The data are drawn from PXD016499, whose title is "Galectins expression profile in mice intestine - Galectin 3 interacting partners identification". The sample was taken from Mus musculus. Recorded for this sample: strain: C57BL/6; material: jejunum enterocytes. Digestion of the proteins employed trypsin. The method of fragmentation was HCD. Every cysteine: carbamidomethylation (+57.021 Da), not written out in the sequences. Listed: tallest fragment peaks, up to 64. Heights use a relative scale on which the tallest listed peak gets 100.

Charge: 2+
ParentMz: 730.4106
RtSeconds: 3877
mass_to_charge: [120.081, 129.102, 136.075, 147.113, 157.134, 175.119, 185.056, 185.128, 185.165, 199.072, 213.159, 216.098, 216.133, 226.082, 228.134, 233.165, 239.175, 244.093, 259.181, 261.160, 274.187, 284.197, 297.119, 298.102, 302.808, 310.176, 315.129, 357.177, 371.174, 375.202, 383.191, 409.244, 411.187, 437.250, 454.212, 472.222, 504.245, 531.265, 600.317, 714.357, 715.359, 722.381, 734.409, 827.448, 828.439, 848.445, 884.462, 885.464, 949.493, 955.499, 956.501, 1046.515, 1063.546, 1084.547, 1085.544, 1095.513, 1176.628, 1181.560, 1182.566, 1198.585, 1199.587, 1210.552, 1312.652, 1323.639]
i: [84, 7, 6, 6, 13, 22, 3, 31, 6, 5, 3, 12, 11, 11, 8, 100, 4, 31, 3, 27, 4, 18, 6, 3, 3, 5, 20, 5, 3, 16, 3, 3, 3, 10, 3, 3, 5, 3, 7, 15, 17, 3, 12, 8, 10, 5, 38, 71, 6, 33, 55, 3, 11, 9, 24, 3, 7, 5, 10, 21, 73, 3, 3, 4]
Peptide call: ALVINTNPVEVYK [0.90]
Molecular formula: C67H110N16O20 | Precursor mass error: -1.1 ppm | Measured neutral mass: 1458.807 Da | Order not fixed by the main ion series: A1-L2, P8-E10
Assigned peaks:
- 147.113: y1
- 310.176: y2
- 409.244: y3
- 734.409: y6
- 848.445: y7
- 949.493: y8
- 1063.546: y9
- 1176.628: y10
- 185.128: b2
- 284.197: b3
- 129.102: y1-H2O
- 1046.515: y9-NH3
- 157.134: a2
- 136.075: immonium Y
Apparently also in the isolation window: FINEAGLNYYVR (2+, m/z 729.87): y1 175.119, b2 261.160, y2 274.187, b3 375.202, y3 437.250, b4 504.245, y4 600.317, y5 714.357, y7 884.462, y8 955.499, y9 1084.547, y10 1198.585